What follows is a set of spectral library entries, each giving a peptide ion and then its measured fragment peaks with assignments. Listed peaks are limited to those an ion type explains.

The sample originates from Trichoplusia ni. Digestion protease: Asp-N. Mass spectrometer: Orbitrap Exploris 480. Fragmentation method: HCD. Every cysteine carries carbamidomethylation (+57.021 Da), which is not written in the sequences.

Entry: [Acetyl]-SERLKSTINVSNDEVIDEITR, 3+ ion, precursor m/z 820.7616
130.050 ... 191 "b1"
186.124 ... 223 "y3-H2O 2+"
276.166 ... 200 "y2"
527.784 ... 187 "b9-NH3 2+"
633.323 ... 459 "y5"
746.411 ... 847 "y6"
845.472 ... 413 "y7"
974.520 ... 340 "y8"
1089.547 ... 515 "y9"
1203.592 ... 633 "y10"
1290.623 ... 1000 "y11"
Chance of being right: 95%